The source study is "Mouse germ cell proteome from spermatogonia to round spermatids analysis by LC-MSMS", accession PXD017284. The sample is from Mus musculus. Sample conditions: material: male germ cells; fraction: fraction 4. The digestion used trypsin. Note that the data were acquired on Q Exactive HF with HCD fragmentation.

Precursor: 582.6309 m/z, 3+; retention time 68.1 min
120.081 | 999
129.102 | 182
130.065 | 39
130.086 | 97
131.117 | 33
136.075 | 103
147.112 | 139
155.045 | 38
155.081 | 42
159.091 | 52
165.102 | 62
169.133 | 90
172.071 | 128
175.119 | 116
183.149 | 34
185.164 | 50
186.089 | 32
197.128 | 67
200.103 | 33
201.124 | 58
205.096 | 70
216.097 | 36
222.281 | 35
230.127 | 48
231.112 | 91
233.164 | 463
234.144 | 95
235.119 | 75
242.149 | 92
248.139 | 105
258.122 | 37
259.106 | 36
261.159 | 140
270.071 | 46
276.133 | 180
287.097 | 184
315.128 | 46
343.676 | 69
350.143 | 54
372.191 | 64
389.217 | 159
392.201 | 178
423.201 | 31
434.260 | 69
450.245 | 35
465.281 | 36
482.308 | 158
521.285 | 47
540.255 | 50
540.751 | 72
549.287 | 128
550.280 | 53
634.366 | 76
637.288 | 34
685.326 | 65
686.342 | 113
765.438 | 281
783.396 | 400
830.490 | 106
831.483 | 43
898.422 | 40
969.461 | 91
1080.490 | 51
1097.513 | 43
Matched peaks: 120.081: F immonium | 129.102: y1-H2O | 130.086: y1-NH3 | 147.112: y1 | 200.103: int(QA) | 201.124: int(SL) | 233.164: a2 | 234.144: y2 | 235.119: int(PH) | 242.149: int(LQ) | 248.139: int(FQ-CO) | 261.159: b2 | 276.133: int(FQ) | 315.128: int(QAD) | 343.676: y6^2 | 350.143: int(DPH) | 372.191: b3-NH3 | 389.217: b3 | 392.201: y7^2 | 423.201: int(FQF) | 434.260: y4 | 540.255: y10-H2O^2 | 540.751: y10-NH3^2 | 549.287: y5 | 637.288: int(PHN(deam)SLS) | 686.342: y6 | 783.396: y7 | 898.422: y8 | 969.461: y9 | 1080.490: y10-NH3 | 1097.513: y10
Peptide: LFQFLQADPHN(deam)SLSK (0.99)
Modified residues: deamidation on N11
Molecular formula: C80H120N20O24
Theoretical neutral mass: 1744.8784 Da
Mass error: -4.3 ppm
Share of listed intensity explained: 65%
From protein: Enhancer of mRNA-decapping protein 4 (Edc4, Q3UJB9)
Location: 1374-1388
Organism: Mus musculus
Order taken from the database: L1-F2, F4-L5, S12-L13